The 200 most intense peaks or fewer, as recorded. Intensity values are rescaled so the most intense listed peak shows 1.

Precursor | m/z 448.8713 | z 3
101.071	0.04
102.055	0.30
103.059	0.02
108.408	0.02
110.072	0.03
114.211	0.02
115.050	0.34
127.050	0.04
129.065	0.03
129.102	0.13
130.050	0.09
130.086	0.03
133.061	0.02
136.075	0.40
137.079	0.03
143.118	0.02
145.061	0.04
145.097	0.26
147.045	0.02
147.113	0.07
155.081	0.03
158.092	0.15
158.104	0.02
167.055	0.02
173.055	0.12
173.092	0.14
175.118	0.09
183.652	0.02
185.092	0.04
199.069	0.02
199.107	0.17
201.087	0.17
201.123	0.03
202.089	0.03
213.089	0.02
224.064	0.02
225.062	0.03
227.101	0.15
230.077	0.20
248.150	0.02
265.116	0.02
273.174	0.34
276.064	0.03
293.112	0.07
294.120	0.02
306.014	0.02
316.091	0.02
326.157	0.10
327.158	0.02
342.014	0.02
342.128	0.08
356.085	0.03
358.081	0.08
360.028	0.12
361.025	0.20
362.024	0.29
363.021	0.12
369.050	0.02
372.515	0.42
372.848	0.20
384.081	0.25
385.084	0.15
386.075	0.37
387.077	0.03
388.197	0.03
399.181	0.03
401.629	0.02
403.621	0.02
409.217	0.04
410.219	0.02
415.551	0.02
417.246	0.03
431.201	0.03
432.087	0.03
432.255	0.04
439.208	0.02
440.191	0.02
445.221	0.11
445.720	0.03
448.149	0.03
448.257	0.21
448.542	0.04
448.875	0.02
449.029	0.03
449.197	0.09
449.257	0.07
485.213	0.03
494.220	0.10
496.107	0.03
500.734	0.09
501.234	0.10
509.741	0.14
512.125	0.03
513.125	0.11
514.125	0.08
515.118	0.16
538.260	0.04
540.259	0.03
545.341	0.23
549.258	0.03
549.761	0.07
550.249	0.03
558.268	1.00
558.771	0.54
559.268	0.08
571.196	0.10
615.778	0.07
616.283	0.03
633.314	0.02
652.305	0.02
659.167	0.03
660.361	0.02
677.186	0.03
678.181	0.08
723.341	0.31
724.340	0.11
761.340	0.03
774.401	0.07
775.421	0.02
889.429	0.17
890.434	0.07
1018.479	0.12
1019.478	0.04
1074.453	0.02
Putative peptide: GGDPEDNDIREK
Estimated confidence: 99%
Runners-up: none
Precursor error: -2.4 ppm
Explained intensity: 45%
Cleavages seen: 9 of 11
Annotated peaks: immonium E at 102.06, immonium E M+1 at 103.06, b2 at 115.05, y1-H2O at 129.10, y1-NH3 at 130.09, y1 at 147.11, b3 at 230.08, y4^2 at 273.17, DPE internal at 342.13, y9^3 at 372.52, y9^3 M+1 at 372.85, y3 at 432.26, y7^2 at 445.22, y7^2 M+1 at 445.72, y8-H2O^2 at 500.73, y8-NH3^2 at 501.23, y8^2 at 509.74, y4 at 545.34, y9-H2O^2 at 549.26, y9-NH3^2 at 549.76, y9^2 at 558.27, y9^2 M+1 at 558.77, y9^2 M+2 at 559.27, b6 at 571.20, y10^2 at 615.78, y10^2 M+1 at 616.28, y5 at 660.36, y6 at 774.40, y7 at 889.43, y7 M+1 at 890.43, y8 at 1018.48, y8 M+1 at 1019.48

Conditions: Derived from Homo sapiens. Sample conditions: material: colorectal tissue, microdissected cells (FFPE); clinical group: cancer. Cleaved with trypsin. Fragmentation was carried out by HCD.